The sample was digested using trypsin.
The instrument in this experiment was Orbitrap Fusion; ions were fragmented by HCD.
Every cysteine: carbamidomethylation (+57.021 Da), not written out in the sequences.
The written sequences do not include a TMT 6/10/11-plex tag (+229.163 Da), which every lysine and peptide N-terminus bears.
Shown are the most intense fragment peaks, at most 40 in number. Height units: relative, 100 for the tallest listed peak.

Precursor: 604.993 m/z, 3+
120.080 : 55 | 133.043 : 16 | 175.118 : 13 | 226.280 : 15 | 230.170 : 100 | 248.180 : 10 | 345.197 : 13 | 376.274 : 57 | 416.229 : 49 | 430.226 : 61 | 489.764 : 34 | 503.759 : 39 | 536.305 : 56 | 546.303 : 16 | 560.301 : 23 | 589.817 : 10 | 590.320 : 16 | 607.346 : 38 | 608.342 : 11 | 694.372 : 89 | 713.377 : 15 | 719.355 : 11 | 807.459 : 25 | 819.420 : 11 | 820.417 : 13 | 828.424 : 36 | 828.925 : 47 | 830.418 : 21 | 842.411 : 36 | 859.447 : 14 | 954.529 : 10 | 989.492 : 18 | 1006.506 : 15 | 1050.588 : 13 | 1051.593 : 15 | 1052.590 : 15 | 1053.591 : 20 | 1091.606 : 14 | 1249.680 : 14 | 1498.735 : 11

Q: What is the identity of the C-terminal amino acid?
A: Lysine, i.e. K.

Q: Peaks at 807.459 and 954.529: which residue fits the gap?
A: Spacing 147.070 -> phenylalanine (F), residue mass 147.068.

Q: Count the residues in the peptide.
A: 11 residues in total.

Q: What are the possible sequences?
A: DRTQEFLSACK
Probability: 0.99

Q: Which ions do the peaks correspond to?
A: imm F = 120.080, imm C(cam) = 133.043, cleaved tag = 230.170, b1 = 345.197, y1 = 376.274, b5++ = 430.226, b6++ = 503.759, y2 = 536.305, b7++ = 560.301, y3-NH3 = 590.320, y3 = 607.346, y4 = 694.372, b4-NH3 = 713.377, b10++ = 719.355, y5 = 807.459, b5-NH3 = 842.411, b5 = 859.447, y6 = 954.529, b6-NH3 = 989.492, b6 = 1006.506

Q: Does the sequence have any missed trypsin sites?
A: The missed-cleavage count is 1, with no cut after R2.